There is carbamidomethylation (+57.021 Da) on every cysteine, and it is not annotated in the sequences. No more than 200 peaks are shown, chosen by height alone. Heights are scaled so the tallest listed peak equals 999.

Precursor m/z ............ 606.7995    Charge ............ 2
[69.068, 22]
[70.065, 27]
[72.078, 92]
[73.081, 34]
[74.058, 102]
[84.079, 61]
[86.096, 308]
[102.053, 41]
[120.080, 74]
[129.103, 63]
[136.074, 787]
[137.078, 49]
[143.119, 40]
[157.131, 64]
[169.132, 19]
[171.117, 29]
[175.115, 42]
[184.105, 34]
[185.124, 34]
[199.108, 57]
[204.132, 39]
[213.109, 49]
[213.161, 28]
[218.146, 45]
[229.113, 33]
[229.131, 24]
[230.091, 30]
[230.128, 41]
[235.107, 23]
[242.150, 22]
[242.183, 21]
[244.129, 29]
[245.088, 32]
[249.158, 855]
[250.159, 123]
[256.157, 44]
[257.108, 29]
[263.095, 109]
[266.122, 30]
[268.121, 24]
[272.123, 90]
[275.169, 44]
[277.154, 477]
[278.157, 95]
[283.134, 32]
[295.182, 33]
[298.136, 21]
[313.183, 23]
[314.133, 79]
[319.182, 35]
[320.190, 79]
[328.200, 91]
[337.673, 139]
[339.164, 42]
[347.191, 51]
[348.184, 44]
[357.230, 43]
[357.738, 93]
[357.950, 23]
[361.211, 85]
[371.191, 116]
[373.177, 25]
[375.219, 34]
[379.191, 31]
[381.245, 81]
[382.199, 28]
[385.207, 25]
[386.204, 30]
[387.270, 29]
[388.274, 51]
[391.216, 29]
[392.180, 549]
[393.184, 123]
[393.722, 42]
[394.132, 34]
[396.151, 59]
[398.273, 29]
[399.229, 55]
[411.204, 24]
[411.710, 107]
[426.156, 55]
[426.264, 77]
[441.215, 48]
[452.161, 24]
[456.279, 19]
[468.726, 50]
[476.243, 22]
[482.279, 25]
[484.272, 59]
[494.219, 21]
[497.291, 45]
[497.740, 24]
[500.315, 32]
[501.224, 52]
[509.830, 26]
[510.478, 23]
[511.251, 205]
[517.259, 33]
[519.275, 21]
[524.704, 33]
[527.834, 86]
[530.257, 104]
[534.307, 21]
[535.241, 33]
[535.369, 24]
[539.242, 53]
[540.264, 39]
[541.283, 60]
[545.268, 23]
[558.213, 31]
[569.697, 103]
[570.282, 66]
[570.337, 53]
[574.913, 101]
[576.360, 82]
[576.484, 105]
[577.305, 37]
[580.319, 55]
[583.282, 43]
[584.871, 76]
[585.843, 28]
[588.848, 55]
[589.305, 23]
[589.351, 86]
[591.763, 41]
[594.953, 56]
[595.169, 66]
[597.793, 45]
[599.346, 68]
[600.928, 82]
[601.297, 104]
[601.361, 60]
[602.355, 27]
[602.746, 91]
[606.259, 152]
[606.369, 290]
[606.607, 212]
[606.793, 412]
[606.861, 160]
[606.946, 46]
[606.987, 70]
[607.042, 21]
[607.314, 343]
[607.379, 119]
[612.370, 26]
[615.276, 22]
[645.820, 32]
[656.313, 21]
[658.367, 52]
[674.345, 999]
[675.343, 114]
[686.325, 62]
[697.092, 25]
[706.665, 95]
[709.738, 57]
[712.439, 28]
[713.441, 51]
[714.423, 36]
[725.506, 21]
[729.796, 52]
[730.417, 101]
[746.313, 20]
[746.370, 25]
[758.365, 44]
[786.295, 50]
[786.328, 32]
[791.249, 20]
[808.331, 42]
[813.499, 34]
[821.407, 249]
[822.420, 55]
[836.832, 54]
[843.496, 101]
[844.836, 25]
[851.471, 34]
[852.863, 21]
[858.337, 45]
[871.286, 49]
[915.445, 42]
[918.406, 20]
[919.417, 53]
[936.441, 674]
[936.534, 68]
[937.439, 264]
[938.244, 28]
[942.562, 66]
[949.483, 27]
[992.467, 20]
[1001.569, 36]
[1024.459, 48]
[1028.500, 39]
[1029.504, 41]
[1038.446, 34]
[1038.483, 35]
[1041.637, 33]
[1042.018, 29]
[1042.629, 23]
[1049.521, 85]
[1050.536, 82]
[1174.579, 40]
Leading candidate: YIDFPTDSVR
Assignment confidence: 0.98
Modified residues: none | Mass error: +1.8 ppm | Explained intensity: 46% | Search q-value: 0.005 | Protein: Inosine-5'-monophosphate dehydrogenase (L484_019247, W9RD41) | Order taken from the database: S8-V9
Ion assignments: y_1 +R 175.12; y_3 +SV 361.21; y_4 +D 476.24; y_5 +T 577.31; y_6 +P 674.35; y_6^2 337.67; y_7 +F 821.41; y_7^2 411.20; y_8 +D 936.44; y_8^2 468.73; y_9 +I 1049.52; b_2 +YI 277.15; b_3 +D 392.18; b_4 +F 539.24; b_9 1038.48; y_8-NH3 919.42; a_2 249.16; a_4 511.25; precursor-H2O^2 597.79; precursor^2 606.79; int PT 199.11; int PTD 314.13; imm(P) 70.07; imm(V) 72.08; imm(T) 74.06; imm(L/I) 86.10; imm(F) 120.08; imm(Y) 136.07; imm(Y) M+1 137.08; a_2 M+1 250.16; b_2 M+1 278.16; b_3 M+1 393.18; y_6 M+1 675.34; y_8 M+1 937.44

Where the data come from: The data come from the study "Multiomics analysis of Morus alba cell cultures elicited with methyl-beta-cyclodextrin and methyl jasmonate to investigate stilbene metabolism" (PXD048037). The sample was obtained from Morus alba. Protein digestion was performed with trypsin. For these measurements the instrument was 6550 iFunnel Q-TOF LC/MS and fragmentation was done by CID.